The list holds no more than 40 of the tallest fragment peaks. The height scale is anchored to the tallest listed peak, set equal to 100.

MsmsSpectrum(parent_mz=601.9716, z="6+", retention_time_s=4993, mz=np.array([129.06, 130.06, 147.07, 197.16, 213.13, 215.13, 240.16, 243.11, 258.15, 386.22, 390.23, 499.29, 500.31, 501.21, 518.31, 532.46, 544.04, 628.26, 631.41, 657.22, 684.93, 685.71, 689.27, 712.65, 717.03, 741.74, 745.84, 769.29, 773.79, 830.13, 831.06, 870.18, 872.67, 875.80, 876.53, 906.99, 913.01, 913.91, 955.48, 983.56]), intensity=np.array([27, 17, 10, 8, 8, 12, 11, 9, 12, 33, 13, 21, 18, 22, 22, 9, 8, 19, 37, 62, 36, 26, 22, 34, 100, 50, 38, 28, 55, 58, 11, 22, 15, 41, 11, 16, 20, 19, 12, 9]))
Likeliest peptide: KQELEEILHDLESRVEEEEERNQILQNEK
Confidence in the match: very likely, 90%
Modified residues: none | Formula: C151H248N44O58 | Error: +1.4 ppm | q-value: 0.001 | Protein match: Myosin-10 (Myh10, Q61879) | Position in protein: 917-945 | Measured neutral mass: 3605.786 Da | Order not fixed by the main ion series: K1-E3, E6-L8, H9-I24, N27-E28
Assignments:
129.06  b_2++ or y_1-H2O
147.07  y_1
240.16  b_2-NH3
258.15  y_2-H2O
386.22  b_3
390.23  y_3
499.29  b_4
501.21  y_4-NH3
518.31  y_4
628.26  b_5
631.41  y_5
830.13  y_13++ or y_20+++
875.80  y_21+++
955.48  b_23+++ or a_8
983.56  b_8

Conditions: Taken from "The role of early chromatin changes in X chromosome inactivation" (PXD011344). The origin of the sample is Mus musculus. Protease for the digest: trypsin. Note that the data were acquired on Orbitrap Fusion with HCD fragmentation. MS2 resolution: low (0.5 m/z tolerance).